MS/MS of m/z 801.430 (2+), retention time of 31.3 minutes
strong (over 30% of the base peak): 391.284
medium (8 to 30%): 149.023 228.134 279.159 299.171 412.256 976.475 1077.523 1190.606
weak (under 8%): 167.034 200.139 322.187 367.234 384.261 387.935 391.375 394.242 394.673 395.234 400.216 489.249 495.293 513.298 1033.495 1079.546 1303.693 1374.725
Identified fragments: 299.171 b3; 1077.523 y9; 976.475 y8; 1190.606 y10; 228.134 b2; 412.256 b4; 322.187 y2; 1303.693 y11; 1374.725 y12; 384.261 a4; 200.139 a2; 395.234 b4-NH3; 394.242 b4-H2O
Match: INALITPAEELDFR (0.90)
Elemental formula: C72H116N18O23 | Monoisotopic mass: 1600.8461 Da | Explained intensity: 49% | Cleavages seen: 6 of 13 | Organism: Homo sapiens | Precursor neutral mass: 1600.845 Da

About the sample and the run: Sample: Homo sapiens. Conditions of this sample: material: recombinant DIAPH1 DID-DAD protein complex; treatment: cross-linker BS3 (bis(sulfosuccinimidyl)suberate); extract: SDS-PAGE band, in-gel trypsin digest. Protein cleavage by trypsin. Mass spectrometer LTQ Orbitrap Velos, fragmentation HCD.